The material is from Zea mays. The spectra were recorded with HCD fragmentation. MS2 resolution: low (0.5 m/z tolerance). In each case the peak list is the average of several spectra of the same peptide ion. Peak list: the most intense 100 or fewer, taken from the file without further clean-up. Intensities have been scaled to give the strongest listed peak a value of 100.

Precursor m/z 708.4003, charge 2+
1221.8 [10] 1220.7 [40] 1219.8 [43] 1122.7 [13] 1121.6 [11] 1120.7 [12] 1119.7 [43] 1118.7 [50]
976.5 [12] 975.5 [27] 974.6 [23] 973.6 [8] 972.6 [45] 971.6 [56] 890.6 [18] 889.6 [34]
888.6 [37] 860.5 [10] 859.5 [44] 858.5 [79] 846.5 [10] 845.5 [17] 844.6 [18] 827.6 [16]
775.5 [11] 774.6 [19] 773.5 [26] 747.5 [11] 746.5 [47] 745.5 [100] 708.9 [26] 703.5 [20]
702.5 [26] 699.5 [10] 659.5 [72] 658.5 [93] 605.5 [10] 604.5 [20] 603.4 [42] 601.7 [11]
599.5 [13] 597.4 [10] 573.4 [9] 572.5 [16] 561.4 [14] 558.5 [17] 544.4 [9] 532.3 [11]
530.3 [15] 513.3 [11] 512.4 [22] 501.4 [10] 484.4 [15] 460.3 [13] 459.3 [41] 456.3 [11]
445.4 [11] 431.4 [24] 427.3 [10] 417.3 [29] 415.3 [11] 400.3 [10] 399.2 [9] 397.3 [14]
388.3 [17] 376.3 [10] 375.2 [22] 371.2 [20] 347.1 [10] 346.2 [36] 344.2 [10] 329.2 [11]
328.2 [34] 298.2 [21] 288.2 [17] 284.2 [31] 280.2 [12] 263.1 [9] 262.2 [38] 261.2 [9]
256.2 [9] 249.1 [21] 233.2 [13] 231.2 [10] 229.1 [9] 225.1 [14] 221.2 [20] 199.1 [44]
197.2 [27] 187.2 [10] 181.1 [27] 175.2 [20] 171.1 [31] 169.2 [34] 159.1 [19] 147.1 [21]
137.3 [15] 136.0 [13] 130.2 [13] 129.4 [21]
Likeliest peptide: VPTFLISPWIDK [0.99]
PTMs: none; Elemental formula: C70H106N14O17; Matched intensity: 39%
Peak identities: y1 (147.1); Imm-W (159.1); a2 (169.2); b2 (197.2); y2 (262.2); b3-H2O (280.2); b3 (298.2); y3 (375.2); a4 (417.3); b4-H2O (427.3); b4 (445.4); a5 (530.3); b5 (558.5); y4 (561.4); y5 (658.5); prec-H2O++ (699.5); y6 (745.5); y6 isotope (746.5); y7 (858.5); y7 isotope (859.5); y8 (971.6); y9 (1118.7); y9 isotope (1119.7); y10 (1219.8); y10 isotope (1220.7)